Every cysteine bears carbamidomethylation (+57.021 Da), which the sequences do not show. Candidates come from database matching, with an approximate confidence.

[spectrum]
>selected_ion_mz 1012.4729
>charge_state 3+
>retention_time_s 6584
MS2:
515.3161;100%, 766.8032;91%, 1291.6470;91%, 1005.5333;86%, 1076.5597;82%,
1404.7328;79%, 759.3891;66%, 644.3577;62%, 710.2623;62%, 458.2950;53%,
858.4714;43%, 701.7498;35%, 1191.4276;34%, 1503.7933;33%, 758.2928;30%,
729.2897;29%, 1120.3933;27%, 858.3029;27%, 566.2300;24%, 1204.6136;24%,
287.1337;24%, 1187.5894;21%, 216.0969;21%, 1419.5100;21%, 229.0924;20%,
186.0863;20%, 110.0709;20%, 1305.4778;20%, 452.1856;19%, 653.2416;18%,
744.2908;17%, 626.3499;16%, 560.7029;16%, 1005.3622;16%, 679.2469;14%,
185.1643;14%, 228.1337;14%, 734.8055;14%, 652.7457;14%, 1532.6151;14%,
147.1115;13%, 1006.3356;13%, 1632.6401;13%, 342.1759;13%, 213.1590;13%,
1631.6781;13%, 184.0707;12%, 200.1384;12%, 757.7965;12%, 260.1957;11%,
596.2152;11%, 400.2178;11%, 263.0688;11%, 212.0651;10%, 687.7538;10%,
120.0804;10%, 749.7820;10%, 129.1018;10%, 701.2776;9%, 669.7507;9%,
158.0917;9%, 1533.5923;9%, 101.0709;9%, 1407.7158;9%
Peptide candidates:
* NAEHNYEM[+15.9949]DANNLVISQAFVDEGPTLK: high, 99%
Mods: oxidation on M8; Elemental formula: C130H199N35O47S; Precursor error: -0.3 ppm; Bond coverage: 21 of 26; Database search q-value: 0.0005; Measured neutral mass: 3034.397 Da
Marked peaks:
mz,ion
147.1115,y1+
260.1957,y2+
458.2950,y4+
515.3161,y5+
644.3577,y6+
759.3891,y7+
1005.5333,y9+
1076.5597,y10+
1204.6136,y11+
1291.6470,y12+
1404.7328,y13+
1503.7933,y14+
186.0863,b2+
452.1856,b4+
566.2300,b5+
729.2897,b6+
1005.3622,b8+
1120.3933,b9+
560.7029,b9++
1191.4276,b10+
596.2152,b10++
1305.4778,b11+
653.2416,b11++
1419.5100,b12+
710.2623,b12++
1532.6151,b13+
766.8032,b13++
1631.6781,b14+
129.1018,y1-H2O+
626.3499,y6-H2O+
1187.5894,y11-NH3+
701.7498,b12-NH3++
757.7965,b13-H2O++
758.2928,b13-NH3++
158.0917,a2+
287.1337,a3+
185.1643,internal-LV-CO
200.1384,internal-NL-CO
213.1590,internal-LV
216.0969,internal-SQ
228.1337,internal-NL
229.0924,internal-NN
263.0688,internal-M[+15.9949]D
342.1759,internal-NNL
400.2178,internal-ISQA
101.0709,Q immonium
110.0709,H immonium
120.0804,F immonium

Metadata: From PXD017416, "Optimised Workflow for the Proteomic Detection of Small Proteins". Sample organism: Bacillus subtilis subsp. subtilis str. 168. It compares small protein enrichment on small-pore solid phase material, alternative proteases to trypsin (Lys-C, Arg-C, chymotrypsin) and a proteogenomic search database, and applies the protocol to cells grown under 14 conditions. Sample details: strain: 168 trp+; material: cells (intracellular proteins); extract: Lys-C digest; method: Q Exactive, HCD. Cleavage enzyme: trypsin. MS/MS fragmentation: HCD.